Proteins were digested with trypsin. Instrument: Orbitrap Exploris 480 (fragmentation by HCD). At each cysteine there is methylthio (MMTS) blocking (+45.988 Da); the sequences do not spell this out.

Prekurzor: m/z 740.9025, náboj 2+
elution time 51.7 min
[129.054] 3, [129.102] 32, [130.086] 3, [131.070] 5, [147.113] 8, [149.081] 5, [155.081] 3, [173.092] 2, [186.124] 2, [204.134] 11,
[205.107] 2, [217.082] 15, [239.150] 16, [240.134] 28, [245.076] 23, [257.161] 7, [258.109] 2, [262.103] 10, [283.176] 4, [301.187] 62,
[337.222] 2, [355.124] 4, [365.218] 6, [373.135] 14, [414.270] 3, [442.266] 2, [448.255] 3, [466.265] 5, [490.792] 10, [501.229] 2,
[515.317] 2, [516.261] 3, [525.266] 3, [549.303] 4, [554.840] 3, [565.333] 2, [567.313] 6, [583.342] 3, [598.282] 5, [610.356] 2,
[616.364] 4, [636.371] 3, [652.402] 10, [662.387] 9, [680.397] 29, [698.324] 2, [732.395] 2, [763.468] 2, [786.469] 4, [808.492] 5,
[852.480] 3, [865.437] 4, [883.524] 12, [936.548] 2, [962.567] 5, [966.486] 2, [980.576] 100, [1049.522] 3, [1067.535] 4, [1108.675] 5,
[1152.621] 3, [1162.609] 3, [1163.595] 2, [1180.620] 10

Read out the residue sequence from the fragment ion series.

The neutral mass of the precursor (m/z 740.9025, 2+) is 1479.790 Da.

y ladder (C-terminus first), start = water + proton (19.018):
y1 147.113: +128.095 = K
y2 204.134: +57.021 = G
y3 301.187: +97.053 = P
y4 414.270: +113.083 = L/I
y5 515.317: +101.047 = T
y6 616.364: +101.047 = T
y8 786.469: +170.105 = tentatively A + V, or G + L/I, order unknown
y9 883.524: +97.055 = P
y10 980.576: +97.052 = P
y11 1108.675: +128.099 = K
What is left from the last y ion to MH+: 372.12 = an unassigned stretch

b series read N-terminus first; origin at a proton (1.007):
b2 245.076: +244.069 = tentatively D + E, or M(+15.99) + P, order unknown
b3 373.135: +128.059 = Q
b4 501.229: +128.094 = K
b5 598.282: +97.053 = P
b(n) 865.437: +267.155 = an unassigned stretch
b(n) 966.486: +101.049 = T
b(n) 1067.535: +101.049 = T
b(n) 1180.620: +113.085 = L/I
Taking water and the last b ion from MH+ leaves 282.17 = an unassigned stretch

The steps fix [244.069]QKPP[170.105]TTLPGK, where a mass stands for residues that they leave open. L = Leu or Ile.

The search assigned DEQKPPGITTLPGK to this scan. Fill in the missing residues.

244.069: DE, 244.070 by calculation
170.105: GI, 170.106 by calculation
Whole peptide: calculated 1479.793 Da, measured 1479.790.

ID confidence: secure, 99%
Fragment ions: 129.102 -> y1-H2O, 130.086 -> y1-NH3, 147.113 -> y1, 155.081 -> internal PG, 186.124 -> y2-H2O, 204.134 -> y2, 217.082 -> a2, 245.076 -> b2, 257.161 -> internal QK, 258.109 -> internal EQ, 283.176 -> y3-H2O, 301.187 -> y3, 355.124 -> b3-H2O, 365.218 -> internal PPGI, 373.135 -> b3, 414.270 -> y4, 442.266 -> y9++, 466.265 -> internal PPGIT, 490.792 -> y10++, 501.229 -> b4, 515.317 -> y5, 525.266 -> b10-H2O++, 554.840 -> y11++, 567.313 -> internal PPGITT, 583.342 -> internal PGITTL, 598.282 -> b5, 610.356 -> y12-NH3++, 616.364 -> y6, 732.395 -> p-NH3++, 786.469 -> y8, 865.437 -> b8, 883.524 -> y9, 962.567 -> y10-H2O, 966.486 -> b9, 980.576 -> y10, 1049.522 -> b10-H2O, 1067.535 -> b10, 1108.675 -> y11, 1152.621 -> a11, 1162.609 -> b11-H2O, 1163.595 -> b11-NH3, 1180.620 -> b11